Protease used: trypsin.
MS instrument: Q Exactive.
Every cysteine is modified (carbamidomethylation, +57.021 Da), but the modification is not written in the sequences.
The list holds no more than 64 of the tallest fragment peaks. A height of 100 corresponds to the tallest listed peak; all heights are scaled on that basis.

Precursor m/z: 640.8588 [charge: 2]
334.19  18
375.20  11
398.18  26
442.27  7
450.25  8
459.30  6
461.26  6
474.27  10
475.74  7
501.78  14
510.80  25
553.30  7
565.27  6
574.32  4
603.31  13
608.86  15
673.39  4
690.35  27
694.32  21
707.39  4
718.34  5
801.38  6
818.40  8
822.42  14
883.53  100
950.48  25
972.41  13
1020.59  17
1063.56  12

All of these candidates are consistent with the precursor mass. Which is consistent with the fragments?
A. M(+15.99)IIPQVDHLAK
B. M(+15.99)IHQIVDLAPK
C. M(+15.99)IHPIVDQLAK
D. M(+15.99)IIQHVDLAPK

C; M(+15.99)IHPIVDQLAK.

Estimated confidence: secure
Annotation: 334.19 [b3-64] | 398.18 [b3] | 442.27 [y8^2] | 475.74 [b8^2] | 510.80 [y9^2] | 553.30 [internal PIVDQ] | 574.32 [y5] | 608.86 [p-64^2] | 673.39 [y6] | 707.39 [b6] | 822.42 [b7] | 883.53 [y8] | 950.48 [b8] | 1020.59 [y9] | 1063.56 [b9]
Probably co-isolated: HNVVDEYDEQSEVAER (3+, m/z 640.29): 375.20 [y3] | 565.27 [b5] | 603.31 [y5] | 690.35 [y6] | 694.32 [b6] | 818.40 [y7] | 972.41 [b8]